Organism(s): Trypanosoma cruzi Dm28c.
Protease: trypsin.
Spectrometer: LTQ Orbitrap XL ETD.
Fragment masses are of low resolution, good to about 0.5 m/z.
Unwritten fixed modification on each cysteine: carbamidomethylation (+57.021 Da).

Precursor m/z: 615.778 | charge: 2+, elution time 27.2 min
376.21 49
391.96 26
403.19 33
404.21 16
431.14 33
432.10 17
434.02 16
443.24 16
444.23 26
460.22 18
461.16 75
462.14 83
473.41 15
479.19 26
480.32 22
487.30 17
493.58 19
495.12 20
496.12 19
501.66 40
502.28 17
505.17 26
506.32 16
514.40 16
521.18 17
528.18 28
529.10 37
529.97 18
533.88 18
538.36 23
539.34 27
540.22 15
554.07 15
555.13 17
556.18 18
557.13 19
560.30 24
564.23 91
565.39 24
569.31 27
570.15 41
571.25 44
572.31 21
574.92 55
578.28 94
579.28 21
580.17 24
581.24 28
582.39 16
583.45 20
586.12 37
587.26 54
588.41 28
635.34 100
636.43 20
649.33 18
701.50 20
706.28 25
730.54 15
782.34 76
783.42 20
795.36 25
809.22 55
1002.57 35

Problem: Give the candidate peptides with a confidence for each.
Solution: EVGYM[+15.9949]AGMTQK (confidence 99%)

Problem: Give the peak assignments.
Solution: 376.21 (y3+), 431.14 (b4-H2O+), 473.41 (y8++), 501.66 (y9++), 564.23 (y5+), 565.39 (y5+ isotope), 635.34 (y6+), 636.43 (y6+ isotope), 649.33 (b6-H2O+), 706.28 (b7-H2O+), 782.34 (y7+), 783.42 (y7+ isotope), 1002.57 (y9+)